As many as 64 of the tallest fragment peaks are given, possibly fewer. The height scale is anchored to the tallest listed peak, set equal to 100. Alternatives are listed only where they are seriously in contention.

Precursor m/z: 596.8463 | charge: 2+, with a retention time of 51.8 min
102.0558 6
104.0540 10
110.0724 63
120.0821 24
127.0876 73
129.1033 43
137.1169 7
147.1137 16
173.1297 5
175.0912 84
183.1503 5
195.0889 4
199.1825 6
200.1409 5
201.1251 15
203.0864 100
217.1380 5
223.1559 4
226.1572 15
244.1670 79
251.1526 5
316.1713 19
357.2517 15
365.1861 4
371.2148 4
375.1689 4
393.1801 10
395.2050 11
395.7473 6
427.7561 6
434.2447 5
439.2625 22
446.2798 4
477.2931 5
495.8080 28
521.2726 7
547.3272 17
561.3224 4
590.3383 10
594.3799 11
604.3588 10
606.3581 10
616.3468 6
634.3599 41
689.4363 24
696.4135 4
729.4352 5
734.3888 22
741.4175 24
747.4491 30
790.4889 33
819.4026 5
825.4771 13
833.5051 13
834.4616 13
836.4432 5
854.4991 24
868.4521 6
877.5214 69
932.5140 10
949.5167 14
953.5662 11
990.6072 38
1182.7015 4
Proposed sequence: AMLSTGFKIPK (confidence 99%)
Molecular formula: C55H93N13O14S; Explained intensity: 58%; Backbone bonds with an ion: 8 of 10; Source protein: Multifunctional protein CAD (CAD, P27708); Location: 1302-1312; Protein's organism: Homo sapiens; Measured neutral mass: 1191.678 Da
Matched peaks: 203.0864 (b2), 175.0912 (a2), 244.1670 (y2), 877.5214 (y8), 129.1033 (y1-H2O), 990.6072 (y9), 790.4889 (y7), 495.8080 (y9++), 689.4363 (y6), 120.0821 (Imm-F), 439.2625 (y8++), 316.1713 (b3), 147.1137 (y1), 357.2517 (y3), 201.1251 (internal-LS), 226.1572 (y2-H2O), 949.5167 (b9), 104.0540 (Imm-M), 393.1801 (internal-STGF), 395.7473 (y7++), 434.2447 (internal-TGFK), 836.4432 (b8), 819.4026 (b8-NH3), 173.1297 (internal-LS-CO), 446.2798 (internal-GFKI), 561.3224 (y10++)

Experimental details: The sample was obtained from Homo sapiens. Sample details: extract: whole proteome; method: triplex SILAC (light/medium/heavy), basic reversed-phase fractionation, Q Exactive; silac mix: light DMSO, medium lenalidomide 1 uM, heavy lenalidomide 10 uM; fraction: 18. The enzyme used for digestion was trypsin. Fragmentation technique: HCD.